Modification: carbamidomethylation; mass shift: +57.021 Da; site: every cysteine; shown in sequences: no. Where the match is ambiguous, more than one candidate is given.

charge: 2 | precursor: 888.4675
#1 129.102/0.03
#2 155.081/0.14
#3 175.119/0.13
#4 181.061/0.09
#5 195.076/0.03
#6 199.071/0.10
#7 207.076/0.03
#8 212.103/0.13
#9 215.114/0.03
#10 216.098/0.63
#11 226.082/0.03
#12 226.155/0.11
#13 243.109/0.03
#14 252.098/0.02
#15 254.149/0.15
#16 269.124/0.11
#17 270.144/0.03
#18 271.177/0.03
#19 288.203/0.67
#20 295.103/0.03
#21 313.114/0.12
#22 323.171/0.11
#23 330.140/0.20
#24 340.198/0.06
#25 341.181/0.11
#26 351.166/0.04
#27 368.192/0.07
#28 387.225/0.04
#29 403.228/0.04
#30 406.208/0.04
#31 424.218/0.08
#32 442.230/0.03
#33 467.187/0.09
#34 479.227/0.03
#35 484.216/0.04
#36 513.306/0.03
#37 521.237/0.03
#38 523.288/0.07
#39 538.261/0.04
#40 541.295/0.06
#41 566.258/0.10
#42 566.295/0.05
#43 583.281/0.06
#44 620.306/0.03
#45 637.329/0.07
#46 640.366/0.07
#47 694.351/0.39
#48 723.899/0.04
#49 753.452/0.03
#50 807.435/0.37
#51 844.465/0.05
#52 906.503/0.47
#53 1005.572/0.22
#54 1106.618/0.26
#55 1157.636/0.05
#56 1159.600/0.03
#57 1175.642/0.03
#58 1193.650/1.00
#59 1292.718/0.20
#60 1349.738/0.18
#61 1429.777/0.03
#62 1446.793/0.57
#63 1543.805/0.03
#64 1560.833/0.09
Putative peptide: SQNPGVSTVVLGAYDLR, very high, 99%
Mods: none
Mass error: -0.5 ppm
Share of listed intensity explained: 86%
Cleavages seen: 15 of 16
Source protein: Azurocidin (AZU1, P20160)
Species: Homo sapiens
Order taken from the database: S1-Q2
Annotation: 175.12 -> y1 | 288.20 -> y2 | 403.23 -> y3 | 566.30 -> y4 | 637.33 -> y5 | 694.35 -> y6 | 807.44 -> y7 | 906.50 -> y8 | 1005.57 -> y9 | 1106.62 -> y10 | 1193.65 -> y11 | 1292.72 -> y12 | 1349.74 -> y13 | 1446.79 -> y14 | 723.90 -> y14²⁺ | 1560.83 -> y15 | 216.10 -> b2 | 330.14 -> b3 | 484.22 -> b5 | 583.28 -> b6 | 271.18 -> y2-NH3 | 620.31 -> y5-NH3 | 1175.64 -> y11-H2O | 1429.78 -> y14-NH3 | 1543.81 -> y15-NH3 | 199.07 -> b2-NH3 | 313.11 -> b3-NH3 | 467.19 -> b5-NH3 | 566.26 -> b6-NH3 | 155.08 -> PG internal | 212.10 -> NP internal | 215.11 -> QN-CO internal | 243.11 -> QN internal | 254.15 -> PGV internal | 269.12 -> NPG internal | 341.18 -> PGVS internal | 368.19 -> NPGV internal | 387.23 -> VSTV internal | 442.23 -> PGVST internal | 541.30 -> PGVSTV internal

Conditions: Species of origin: Homo sapiens. Sample details: clinical group: histologically normal; time: adult; material: B cells; extract: basic reversed-phase peptide fractionation; method: basic reversed-phase fractionation, LTQ Orbitrap Elite; fraction: 14. The peptide ions were fragmented by HCD.